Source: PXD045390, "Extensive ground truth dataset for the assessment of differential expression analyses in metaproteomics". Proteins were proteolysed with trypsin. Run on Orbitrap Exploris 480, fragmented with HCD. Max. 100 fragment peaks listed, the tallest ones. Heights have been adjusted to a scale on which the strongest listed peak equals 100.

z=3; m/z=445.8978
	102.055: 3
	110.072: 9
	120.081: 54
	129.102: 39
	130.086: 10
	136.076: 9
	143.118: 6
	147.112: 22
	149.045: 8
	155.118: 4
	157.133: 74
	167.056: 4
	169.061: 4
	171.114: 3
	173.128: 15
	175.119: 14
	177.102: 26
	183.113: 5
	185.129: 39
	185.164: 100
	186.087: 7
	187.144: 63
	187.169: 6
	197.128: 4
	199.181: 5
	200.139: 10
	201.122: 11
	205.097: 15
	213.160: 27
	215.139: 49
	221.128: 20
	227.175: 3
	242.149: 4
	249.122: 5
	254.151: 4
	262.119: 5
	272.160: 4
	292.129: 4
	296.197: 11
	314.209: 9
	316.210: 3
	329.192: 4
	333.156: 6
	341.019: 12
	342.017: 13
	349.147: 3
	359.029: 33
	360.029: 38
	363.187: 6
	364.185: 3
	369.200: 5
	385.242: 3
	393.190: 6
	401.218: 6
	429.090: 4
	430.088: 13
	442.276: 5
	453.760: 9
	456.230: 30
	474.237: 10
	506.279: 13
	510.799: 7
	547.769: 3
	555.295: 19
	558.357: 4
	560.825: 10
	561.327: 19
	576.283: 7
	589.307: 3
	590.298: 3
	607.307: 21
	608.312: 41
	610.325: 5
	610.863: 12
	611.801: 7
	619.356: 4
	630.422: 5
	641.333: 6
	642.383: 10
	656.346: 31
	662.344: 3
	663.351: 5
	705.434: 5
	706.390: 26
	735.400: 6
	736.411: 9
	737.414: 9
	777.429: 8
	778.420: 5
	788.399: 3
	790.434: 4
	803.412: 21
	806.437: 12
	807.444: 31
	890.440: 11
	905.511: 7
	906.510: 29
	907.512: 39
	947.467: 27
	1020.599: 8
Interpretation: LAGFGSFTVSH[Carbamidomethyl]R
Probability: 90%
Precursor error: -1.2 ppm | Matched intensity: 27% | Neutral mass: 1334.672 Da | Order not shown by the fragments: none
Labelled peaks: {"175.12": "y(1)", "369.20": "y(2)", "456.23": "y(3)", "555.30": "y(4)", "656.35": "y(5)", "803.41": "y(6)", "890.44": "y(7)", "947.47": "y(8)", "474.24": "y(8)++", "547.77": "y(9)++", "576.28": "y(10)++", "611.80": "y(11)++", "185.13": "b(2)", "242.15": "b(3)", "157.13": "a(2)", "262.12": "internal GFG", "292.13": "internal FGS", "333.16": "internal AGFG", "349.15": "internal GFGS", "110.07": "imm H", "120.08": "imm F"}